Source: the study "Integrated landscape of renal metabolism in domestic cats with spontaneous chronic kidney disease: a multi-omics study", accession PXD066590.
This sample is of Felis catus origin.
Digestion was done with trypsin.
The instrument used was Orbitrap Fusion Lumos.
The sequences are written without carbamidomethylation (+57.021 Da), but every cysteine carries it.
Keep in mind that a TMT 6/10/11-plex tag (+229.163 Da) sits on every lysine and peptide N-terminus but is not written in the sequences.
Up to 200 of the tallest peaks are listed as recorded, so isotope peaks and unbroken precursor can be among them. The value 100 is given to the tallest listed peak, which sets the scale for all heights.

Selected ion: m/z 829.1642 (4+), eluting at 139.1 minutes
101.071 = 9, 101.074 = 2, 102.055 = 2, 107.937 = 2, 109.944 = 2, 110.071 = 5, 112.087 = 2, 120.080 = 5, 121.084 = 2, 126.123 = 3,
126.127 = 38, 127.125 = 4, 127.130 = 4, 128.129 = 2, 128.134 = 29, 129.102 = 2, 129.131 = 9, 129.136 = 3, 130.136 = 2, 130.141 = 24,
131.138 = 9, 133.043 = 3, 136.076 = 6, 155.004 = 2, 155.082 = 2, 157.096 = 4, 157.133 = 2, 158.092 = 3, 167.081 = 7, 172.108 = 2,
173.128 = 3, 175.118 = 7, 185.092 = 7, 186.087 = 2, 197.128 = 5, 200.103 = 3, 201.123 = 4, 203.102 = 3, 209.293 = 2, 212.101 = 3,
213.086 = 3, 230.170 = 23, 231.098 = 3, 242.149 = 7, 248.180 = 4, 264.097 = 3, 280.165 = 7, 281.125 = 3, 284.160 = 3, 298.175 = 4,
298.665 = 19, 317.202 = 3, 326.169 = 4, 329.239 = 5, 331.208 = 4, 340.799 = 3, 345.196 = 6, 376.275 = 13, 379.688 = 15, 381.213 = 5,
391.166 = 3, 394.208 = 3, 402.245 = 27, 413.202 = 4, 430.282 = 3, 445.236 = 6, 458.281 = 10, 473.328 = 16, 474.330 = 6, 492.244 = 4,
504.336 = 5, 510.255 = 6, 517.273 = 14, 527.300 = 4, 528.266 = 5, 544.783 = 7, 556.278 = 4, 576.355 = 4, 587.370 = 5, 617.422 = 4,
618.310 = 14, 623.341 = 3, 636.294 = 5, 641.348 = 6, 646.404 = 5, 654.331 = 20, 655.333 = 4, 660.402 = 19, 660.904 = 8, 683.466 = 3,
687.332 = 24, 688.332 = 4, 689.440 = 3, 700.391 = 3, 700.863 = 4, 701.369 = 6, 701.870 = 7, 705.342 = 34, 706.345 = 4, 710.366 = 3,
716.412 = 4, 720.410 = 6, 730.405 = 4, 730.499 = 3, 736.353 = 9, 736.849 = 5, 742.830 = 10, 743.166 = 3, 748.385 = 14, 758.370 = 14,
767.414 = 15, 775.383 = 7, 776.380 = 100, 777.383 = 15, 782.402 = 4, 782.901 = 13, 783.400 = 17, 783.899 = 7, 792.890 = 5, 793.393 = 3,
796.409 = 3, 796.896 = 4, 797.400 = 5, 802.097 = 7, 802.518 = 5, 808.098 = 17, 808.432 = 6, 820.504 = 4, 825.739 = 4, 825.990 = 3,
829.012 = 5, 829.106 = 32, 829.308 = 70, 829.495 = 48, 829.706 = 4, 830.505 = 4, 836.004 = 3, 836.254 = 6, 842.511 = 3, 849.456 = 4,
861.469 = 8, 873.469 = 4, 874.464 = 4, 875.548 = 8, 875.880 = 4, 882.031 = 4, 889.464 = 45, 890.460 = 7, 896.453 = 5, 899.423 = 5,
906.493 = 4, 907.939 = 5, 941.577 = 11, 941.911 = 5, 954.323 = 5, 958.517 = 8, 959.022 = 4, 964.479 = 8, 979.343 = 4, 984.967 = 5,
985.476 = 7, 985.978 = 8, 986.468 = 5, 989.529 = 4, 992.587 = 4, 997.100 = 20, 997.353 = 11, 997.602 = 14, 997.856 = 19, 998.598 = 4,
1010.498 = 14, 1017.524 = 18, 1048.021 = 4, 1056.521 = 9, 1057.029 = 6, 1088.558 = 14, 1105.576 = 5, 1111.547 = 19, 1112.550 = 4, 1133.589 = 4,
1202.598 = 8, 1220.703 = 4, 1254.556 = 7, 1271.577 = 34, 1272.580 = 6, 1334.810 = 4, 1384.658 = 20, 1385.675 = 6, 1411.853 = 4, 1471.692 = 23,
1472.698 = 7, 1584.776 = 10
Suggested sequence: DICSALQANPSLTELSLCTNELHDAGVR
Reliability: firm
Close rivals: none close
Theoretical neutral mass: 3312.6281 Da | Error: -0.1 ppm | Explained intensity: 54% | Cleavages seen: 24 of 27 | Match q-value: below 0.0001 | Source protein: Ribonuclease inhibitor (RNH1, A0ABI7W5Q9) | Position in protein: 85-112 | Organism: Felis catus | Order not shown by the fragments: P10-S11, T13-E14, G26-V27
Peak assignments: [(101.071, "immonium Q"), (102.055, "immonium E"), (110.071, "immonium H"), (112.087, "immonium R-NH3"), (126.123, "reporter ion"), (126.127, "reporter ion"), (127.125, "reporter ion"), (127.130, "reporter ion"), (128.129, "reporter ion"), (128.134, "reporter ion"), (129.102, "internal GV-CO"), (129.131, "reporter ion"), (129.136, "reporter ion"), (130.136, "reporter ion"), (130.141, "reporter ion"), (131.138, "reporter ion"), (133.043, "immonium C(cam)"), (157.096, "internal GV"), (158.092, "y1-NH3"), (167.081, "internal PS-H2O"), (172.108, "internal QA-CO"), (173.128, "internal SL-CO"), (175.118, "y1"), (185.092, "internal PS"), (186.087, "internal AN"), (200.103, "internal QA"), (201.123, "internal SL"), (203.102, "internal TE-CO"), (212.101, "internal NP"), (213.086, "internal TE-H2O"), (230.170, "intact tag"), (231.098, "internal TE"), (242.149, "internal LQ"), (280.165, "internal PSL-H2O"), (298.175, "internal PSL"), (317.202, "a1"), (331.208, "y3"), (345.196, "b1"), (402.245, "y4"), (430.282, "a2"), (458.281, "b2"), (517.273, "y5"), (528.266, "internal PSLTE"), (556.278, "y10²⁺"), (618.310, "b3"), (636.294, "y11²⁺"), (641.348, "internal PSLTEL"), (654.331, "y6"), (655.333, "y6 iso1"), (687.332, "b4-H2O"), (688.332, "b4-H2O iso1"), (705.342, "b4"), (706.345, "b4 iso1"), (736.353, "y13²⁺"), (736.849, "y13²⁺ iso1"), (748.385, "a5"), (758.370, "b5-H2O"), (767.414, "y7"), (776.380, "b5"), (777.383, "b5 iso1"), (792.890, "y14²⁺"), (793.393, "y14²⁺ iso1"), (861.469, "a6"), (889.464, "b6"), (890.460, "b6 iso1"), (896.453, "y8"), (899.423, "y16-NH3²⁺"), (907.939, "y16²⁺"), (964.479, "y17²⁺"), (989.529, "a7"), (1010.498, "y9"), (1017.524, "b7"), (1056.521, "y19²⁺"), (1057.029, "y19²⁺ iso1"), (1088.558, "b8"), (1111.547, "y10"), (1112.550, "y10 iso1"), (1202.598, "b9"), (1254.556, "y11-NH3"), (1271.577, "y11"), (1272.580, "y11 iso1"), (1384.658, "y12"), (1471.692, "y13"), (1472.698, "y13 iso1"), (1584.776, "y14")]